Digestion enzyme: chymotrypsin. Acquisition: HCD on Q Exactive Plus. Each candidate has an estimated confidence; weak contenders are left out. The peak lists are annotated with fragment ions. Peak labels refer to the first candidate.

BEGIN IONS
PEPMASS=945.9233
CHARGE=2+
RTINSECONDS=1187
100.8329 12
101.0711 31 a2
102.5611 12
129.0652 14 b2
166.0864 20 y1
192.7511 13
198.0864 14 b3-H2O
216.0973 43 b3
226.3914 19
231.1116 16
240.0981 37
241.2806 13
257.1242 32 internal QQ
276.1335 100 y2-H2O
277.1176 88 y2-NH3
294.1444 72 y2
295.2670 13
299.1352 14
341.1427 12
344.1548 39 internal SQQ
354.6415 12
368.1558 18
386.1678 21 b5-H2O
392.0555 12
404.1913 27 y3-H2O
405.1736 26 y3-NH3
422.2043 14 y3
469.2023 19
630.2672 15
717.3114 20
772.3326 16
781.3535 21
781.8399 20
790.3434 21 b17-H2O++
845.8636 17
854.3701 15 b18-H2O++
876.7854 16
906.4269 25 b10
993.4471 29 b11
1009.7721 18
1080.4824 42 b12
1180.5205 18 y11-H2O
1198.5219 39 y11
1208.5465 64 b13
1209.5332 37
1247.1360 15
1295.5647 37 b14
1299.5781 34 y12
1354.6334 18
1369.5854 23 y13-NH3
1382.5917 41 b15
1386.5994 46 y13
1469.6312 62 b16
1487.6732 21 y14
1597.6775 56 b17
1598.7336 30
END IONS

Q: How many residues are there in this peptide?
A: Number of residues: 19.

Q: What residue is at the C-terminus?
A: F = phenylalanine.

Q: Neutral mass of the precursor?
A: 1889.832 Da [(m/z − 1.00728) × 2].

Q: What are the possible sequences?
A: GASSTTSTGRSSQSSSQQF [confident]

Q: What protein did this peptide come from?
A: Probable ATP-dependent RNA helicase DDX17 (DDX17, Q92841), residues 661 to 679.

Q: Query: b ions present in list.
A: b2, b3, b10, b11, b12, b13, b14, b15, b16 and b17.

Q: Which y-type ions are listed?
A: y1, y2, y3, y11, y12, y13 and y14.